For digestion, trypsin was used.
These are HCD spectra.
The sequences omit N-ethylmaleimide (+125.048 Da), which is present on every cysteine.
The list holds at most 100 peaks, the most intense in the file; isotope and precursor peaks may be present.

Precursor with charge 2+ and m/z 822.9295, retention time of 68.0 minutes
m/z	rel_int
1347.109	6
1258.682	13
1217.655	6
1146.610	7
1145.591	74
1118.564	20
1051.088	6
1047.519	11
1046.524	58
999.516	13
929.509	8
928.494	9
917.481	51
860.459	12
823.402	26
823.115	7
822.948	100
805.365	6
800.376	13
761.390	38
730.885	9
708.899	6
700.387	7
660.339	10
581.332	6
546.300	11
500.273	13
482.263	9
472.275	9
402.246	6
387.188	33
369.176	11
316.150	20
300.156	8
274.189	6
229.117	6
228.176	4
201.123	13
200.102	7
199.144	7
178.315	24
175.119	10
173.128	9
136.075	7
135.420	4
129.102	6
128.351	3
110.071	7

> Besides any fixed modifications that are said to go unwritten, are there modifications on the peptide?
None.

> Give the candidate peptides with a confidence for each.
SLDAIVEGVTNGSQVR (confidence 0.99)

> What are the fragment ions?
175.119 [y1+ +R]; 274.189 [y2+ +V]; 402.246 [y3+ +Q]; 546.300 [y5+ +GS]; 660.339 [y6+ +N]; 761.390 [y7+ +T]; 860.459 [y8+ +V]; 917.481 [y9+ +G]; 1046.524 [y10+ +E]; 1145.591 [y11+ +V]; 1258.682 [y12+ +I]; 201.123 [b2+ +SL]; 316.150 [b3+ +D]; 387.188 [b4+ +A]; 500.273 [b5+ +I]; 369.176 [b4-H2O+]; 482.263 [b5-H2O+]; 581.332 [b6-H2O+]; 173.128 [a2+]; 472.275 [a5+]; 229.117 [internal LD]; 300.156 [internal LDA]; 1047.519 [y10+ iso1]